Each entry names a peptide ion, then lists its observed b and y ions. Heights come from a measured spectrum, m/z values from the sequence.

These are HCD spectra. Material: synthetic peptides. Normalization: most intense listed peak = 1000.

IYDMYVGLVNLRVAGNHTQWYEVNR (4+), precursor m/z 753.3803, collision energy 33
<peaks>
#1 175.119  227 (y1)
#2 277.155  240 (b2)
#3 388.230  146 (y3)
#4 392.182  609 (b3)
#5 517.273  141 (y4)
#6 523.222  55 (b4)
#7 616.794  48 (y9^2)
#8 680.336  229 (y5)
#9 686.021  29 (y17^3)
#10 742.722  172 (y19^3)
#11 775.745  259 (y20^3)
#12 830.100  82 (y21^3)
#13 865.430  57 (y14^2)
#14 866.416  391 (y6)
#15 912.122  39 (y23^3)
#16 921.972  66 (y15^2)
#17 978.993  234 (y16^2)
#18 994.474  278 (y7)
#19 1028.527  283 (y17^2)
#20 1085.069  113 (y18^2)
#21 1095.522  254 (y8)
#22 1113.580  1000 (y19^2)
#23 1163.114  378 (y20^2)
#24 1244.646  149 (y21^2)
#25 1367.680  25 (y23^2)
#26 1474.682  30 (y12)
</peaks>

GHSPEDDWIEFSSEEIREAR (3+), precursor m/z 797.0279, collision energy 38
<peaks>
#1 175.119  329 (y1)
#2 195.088  1000 (b2)
#3 246.156  253 (y2)
#4 282.120  287 (b3)
#5 538.770  48 (y9^2)
#6 612.304  151 (y10^2)
#7 676.826  59 (y11^2)
#8 733.368  142 (y12^2)
#9 826.407  435 (y13^2)
#10 883.921  172 (y14^2)
#11 941.434  68 (y15^2)
#12 1054.482  231 (y17^2)
#13 1097.998  73 (y18^2)
#14 1223.601  42 (y10)
</peaks>

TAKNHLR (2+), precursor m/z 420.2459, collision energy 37
<peaks>
#1 175.119  837 (y1)
#2 425.262  339 (y3)
#3 539.305  1000 (y4)
#4 667.400  446 (y5)
#5 738.437  151 (y6)
</peaks>

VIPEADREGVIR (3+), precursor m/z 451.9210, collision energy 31
<peaks>
#1 175.119  110 (y1)
#2 213.160  58 (b2)
#3 288.203  39 (y2)
#4 365.222  86 (y6^2)
#5 422.735  22 (y7^2)
#6 444.293  14 (y4)
#7 458.254  196 (y8^2)
#8 522.775  217 (y9^2)
#9 571.302  1000 (y10^2)
#10 573.336  12 (y5)
#11 627.844  11 (y11^2)
#12 967.484  11 (b9)
</peaks>

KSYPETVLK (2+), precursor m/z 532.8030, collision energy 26
<peaks>
#1 147.113  197 (y1)
#2 216.134  81 (b2)
#3 260.197  141 (y2)
#4 343.708  15 (y6^2)
#5 359.265  22 (y3)
#6 379.198  105 (b3)
#7 425.239  41 (y7^2)
#8 460.313  77 (y4)
#9 589.356  26 (y5)
#10 605.293  32 (b5)
#11 686.408  570 (y6)
#12 706.341  48 (b6)
#13 805.409  182 (b7)
#14 849.472  360 (y7)
#15 918.493  249 (b8)
#16 936.504  1000 (y8)
</peaks>

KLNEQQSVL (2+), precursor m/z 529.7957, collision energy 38
<peaks>
#1 132.102  1000 (y1)
#2 231.170  316 (y2)
#3 242.186  194 (b2)
#4 243.140  24 (b4^2)
#5 307.169  243 (b5^2)
#6 318.202  15 (y3)
#7 356.229  308 (b3)
#8 371.198  45 (b6^2)
#9 414.714  151 (b7^2)
#10 464.248  25 (b8^2)
#11 485.272  417 (b4)
#12 613.330  681 (b5)
#13 741.389  456 (b6)
#14 828.421  479 (b7)
#15 927.489  79 (b8)
</peaks>

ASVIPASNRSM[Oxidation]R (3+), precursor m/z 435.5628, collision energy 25
<peaks>
#1 159.076  49 (b2)
#2 175.119  7 (y1)
#3 258.145  92 (b3)
#4 340.169  1 (y5^2)
#5 371.229  22 (b4)
#6 383.685  4 (y6^2)
#7 409.186  1 (y3)
#8 419.203  15 (y7^2)
#9 467.730  1000 (y8^2)
#10 492.267  87 (b10^2)
#11 524.272  316 (y9^2)
#12 565.287  2 (y4)
#13 573.806  282 (y10^2)
#14 617.322  98 (y11^2)
#15 934.452  1 (y8)
</peaks>

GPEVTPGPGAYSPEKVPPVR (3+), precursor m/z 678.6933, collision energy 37
<peaks>
#1 155.081  569 (b2)
#2 175.119  170 (y1)
#3 186.124  10 (y3^2)
#4 234.650  19 (y4^2)
#5 284.124  708 (b3)
#6 371.240  68 (y3)
#7 383.193  86 (b4)
#8 461.279  55 (y8^2)
#9 468.293  1000 (y4)
#10 484.240  77 (b5)
#11 504.795  44 (y9^2)
#12 567.361  161 (y5)
#13 586.327  28 (y10^2)
#14 621.846  29 (y11^2)
#15 650.356  49 (y12^2)
#16 695.456  163 (y6)
#17 698.883  330 (y13^2)
#18 727.394  253 (y14^2)
#19 775.920  365 (y15^2)
#20 824.499  49 (y7)
#21 826.444  92 (y16^2)
#22 832.420  14 (b17^2)
#23 921.552  652 (y8)
#24 1008.584  446 (y9)
#25 1171.647  307 (y10)
#26 1242.684  96 (y11)
#27 1299.706  102 (y12)
#28 1396.758  58 (y13)
#29 1453.780  98 (y14)
#30 1550.833  17 (y15)
</peaks>

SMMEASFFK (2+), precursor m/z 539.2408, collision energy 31
<peaks>
#1 147.113  90 (y1)
#2 219.080  358 (b2)
#3 294.181  178 (y2)
#4 350.120  42 (b3)
#5 430.205  27 (y7^2)
#6 441.250  101 (y3)
#7 528.282  169 (y4)
#8 599.319  358 (y5)
#9 728.361  478 (y6)
#10 859.402  1000 (y7)
#11 990.442  32 (y8)
</peaks>

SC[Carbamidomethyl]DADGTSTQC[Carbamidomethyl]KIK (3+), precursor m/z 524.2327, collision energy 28
<peaks>
#1 147.113  65 (y1)
#2 248.070  207 (b2)
#3 363.097  67 (b3)
#4 511.769  114 (y9^2)
#5 569.282  136 (y10^2)
#6 604.801  215 (y11^2)
#7 662.314  1000 (y12^2)
#8 742.329  92 (y13^2)
#9 864.461  60 (y7)
</peaks>